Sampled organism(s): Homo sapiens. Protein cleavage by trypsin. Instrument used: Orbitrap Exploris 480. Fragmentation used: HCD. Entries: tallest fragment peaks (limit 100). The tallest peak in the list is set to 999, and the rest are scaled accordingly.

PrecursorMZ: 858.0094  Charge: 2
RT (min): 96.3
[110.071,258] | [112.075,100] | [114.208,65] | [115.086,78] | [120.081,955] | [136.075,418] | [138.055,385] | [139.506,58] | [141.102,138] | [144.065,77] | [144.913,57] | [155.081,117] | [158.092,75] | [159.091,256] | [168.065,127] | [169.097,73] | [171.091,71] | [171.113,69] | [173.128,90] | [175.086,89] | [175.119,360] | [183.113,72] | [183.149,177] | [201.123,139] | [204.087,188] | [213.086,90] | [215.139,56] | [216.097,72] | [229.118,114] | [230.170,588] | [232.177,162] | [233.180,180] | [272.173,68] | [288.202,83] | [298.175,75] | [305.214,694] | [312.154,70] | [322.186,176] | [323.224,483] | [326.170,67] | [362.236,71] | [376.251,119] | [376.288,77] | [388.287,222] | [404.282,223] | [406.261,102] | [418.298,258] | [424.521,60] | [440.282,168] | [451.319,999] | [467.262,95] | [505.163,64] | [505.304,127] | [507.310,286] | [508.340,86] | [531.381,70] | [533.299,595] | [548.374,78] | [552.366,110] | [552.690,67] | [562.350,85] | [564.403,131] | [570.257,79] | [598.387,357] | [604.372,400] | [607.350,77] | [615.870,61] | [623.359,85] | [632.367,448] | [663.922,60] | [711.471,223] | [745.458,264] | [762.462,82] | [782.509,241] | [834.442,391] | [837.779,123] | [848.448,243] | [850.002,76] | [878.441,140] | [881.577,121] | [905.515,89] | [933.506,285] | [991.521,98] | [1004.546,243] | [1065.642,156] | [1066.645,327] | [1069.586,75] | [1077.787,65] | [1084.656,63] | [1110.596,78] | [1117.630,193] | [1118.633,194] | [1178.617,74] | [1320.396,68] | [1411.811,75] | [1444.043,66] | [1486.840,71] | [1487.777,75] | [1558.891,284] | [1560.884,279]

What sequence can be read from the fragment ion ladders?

A neutral mass of 1714.004 Da follows from the precursor at m/z 858.0094 with charge 2+.

y ions in order from the C-terminus, measured from water plus a proton (19.018):
y1 451.319: +432.301 = K(+304.21)
y2 598.387: +147.068 = F
y3 711.471: +113.084 = L/I
y4 782.509: +71.038 = A
y5 881.577: +99.068 = V
Delta mass, final y ion to intact peptide (MH+): 833.43 = residues not identified by this step

The b series goes from the N-terminus, and its starting value is a proton (1.007):
b1 362.236: +361.229 = G with the terminal +304.21
b3 533.299: +171.063 = a gap (could be G + N, in either order)
b4 632.367: +99.068 = V
b(n) 834.442: +202.075 = a gap (could be A + M, or D + S, in either order)
b(n) 933.506: +99.064 = V
b(n) 1004.546: +71.040 = A
b(n) 1117.630: +113.084 = L/I
From: last b ion; to: whole peptide (MH+ - H2O); difference: 579.37 = a gap (could be F + K(+304.21), in either order)

Sequence with mass gaps: [TMTpro]-G<gap 171.063>V<gap 202.075>VALFK[TMTpro]. Any L could be I.

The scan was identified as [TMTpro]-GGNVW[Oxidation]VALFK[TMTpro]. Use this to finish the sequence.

171.063 Da is GN, whose residues add up to 171.064.
202.075 Da is W[Oxidation], whose residues add up to 202.074.
Its calculated mass is 1714.006 Da, and the precursor gives 1714.004.

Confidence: very likely, 90%
Labelled peaks: y(1)+ = 451.32, immonium F = 120.08, cleaved tag = 305.21, b(3)+ = 533.30, b(4)+ = 632.37, a(4)+ = 604.37, b(5)+ = 834.44, y(2)+ = 598.39, b(6)+ = 933.51, immonium W = 159.09, b(7)+ = 1004.55, y(4)+ = 782.51, y(3)+ = 711.47, b(8)+ iso1 = 1118.63, b(8)+ = 1117.63, a(3)+ = 505.30, y(5)+ = 881.58, a(6)+ = 905.52, b(1)+ = 362.24